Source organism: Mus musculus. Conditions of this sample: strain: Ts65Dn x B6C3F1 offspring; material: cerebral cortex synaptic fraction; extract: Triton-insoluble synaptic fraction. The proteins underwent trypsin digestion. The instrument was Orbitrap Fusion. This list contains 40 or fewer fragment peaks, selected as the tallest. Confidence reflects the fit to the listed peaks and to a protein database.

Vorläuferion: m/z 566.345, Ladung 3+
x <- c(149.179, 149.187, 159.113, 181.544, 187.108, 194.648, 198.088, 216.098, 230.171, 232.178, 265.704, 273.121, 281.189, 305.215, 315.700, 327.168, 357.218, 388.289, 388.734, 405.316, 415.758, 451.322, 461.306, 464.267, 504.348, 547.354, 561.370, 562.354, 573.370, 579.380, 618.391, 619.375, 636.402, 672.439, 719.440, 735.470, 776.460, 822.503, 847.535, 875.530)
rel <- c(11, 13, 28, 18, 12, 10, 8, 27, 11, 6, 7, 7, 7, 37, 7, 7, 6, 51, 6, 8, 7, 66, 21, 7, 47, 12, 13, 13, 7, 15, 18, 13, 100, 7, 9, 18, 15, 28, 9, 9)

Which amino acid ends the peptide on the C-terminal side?
K (lysine).

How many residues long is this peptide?
Number of residues: 11.

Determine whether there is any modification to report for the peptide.
The answer is yes: a TMTpro tag on K2 and a TMTpro tag on K11.

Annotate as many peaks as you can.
{"y1 +K[TMTpro]": 451.322, "y2 +Q": 579.380, "y3 +G": 636.402, "y4 +V": 735.470, "y5 +S": 822.503, "b2 +AK[TMTpro]": 504.348, "b3 +N": 618.391, "b4 +T": 719.440, "b5 +G": 776.460, "b5++": 388.734, "b6 +V": 875.530, "y2-H2O": 561.370, "y2-NH3": 562.354, "y3-NH3": 619.375, "a6": 847.535, "int. VS-CO": 159.113, "int. VS": 187.108, "int. NT-H2O": 198.088, "int. NT": 216.098, "int. NTG": 273.121, "int. K[TMTpro]N": 547.354, "whole tag": 305.215}

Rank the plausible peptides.
1. AK[TMTpro]NTGVSVGQK[TMTpro] - very high

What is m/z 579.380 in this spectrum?
The ion at m/z 579.380 is y2, corresponding to the last 2 residues (QK), charge 1+.

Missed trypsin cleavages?
Yes: after K2 (1 in all).

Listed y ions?
y1, y2, y3, y4 and y5.

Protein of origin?
Opioid binding protein/cell adhesion molecule-like (Opcml, G5E8G3), residues 229 to 239.